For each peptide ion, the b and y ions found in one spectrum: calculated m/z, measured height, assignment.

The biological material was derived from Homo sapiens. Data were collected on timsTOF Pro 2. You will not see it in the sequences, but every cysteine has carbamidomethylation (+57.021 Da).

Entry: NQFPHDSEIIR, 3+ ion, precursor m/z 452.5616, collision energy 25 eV
401.2871 726 y3
435.2274 890 y7++
483.7538 999 y8++
617.3617 400 y5
732.3887 182 y6

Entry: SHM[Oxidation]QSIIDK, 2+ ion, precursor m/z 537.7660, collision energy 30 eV
225.0982 585 b2
262.1397 804 y2
587.2242 560 b5
700.3083 999 b6
703.3985 828 y6
813.3923 634 b7
850.4339 244 y7

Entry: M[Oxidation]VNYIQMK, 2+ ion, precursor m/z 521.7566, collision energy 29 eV
247.1111 960 b2
278.1533 999 y2
361.1540 235 b3
406.2119 979 y3
519.2960 823 y4
524.2173 196 b4
682.3593 294 y5
796.4022 823 y6
895.4706 215 y7
896.4005 450 b7

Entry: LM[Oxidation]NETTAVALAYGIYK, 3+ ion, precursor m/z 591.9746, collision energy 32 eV
310.1761 440 y2
480.2816 779 y4
643.3450 879 y5
714.3821 999 y6
777.3447 779 b7
827.4662 220 y7

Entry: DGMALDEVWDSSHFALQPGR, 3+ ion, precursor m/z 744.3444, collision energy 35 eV
304.0962 603 b3
329.1932 287 y3
375.1333 534 b4
457.2518 208 y4
488.2173 485 b5
550.2858 445 y10++
570.3358 287 y5
603.2443 99 b6
607.7993 663 y11++
641.3729 851 y6
700.8389 544 y12++
750.3731 524 y13++
788.4413 218 y7
814.8944 415 y14++
872.4079 999 y15++
925.5002 119 y8
928.9500 455 y16++
964.4685 564 y17++
1012.5323 119 y9
1029.9888 247 y18++
1099.5643 139 y10
1132.4615 109 b10
1214.5913 534 y11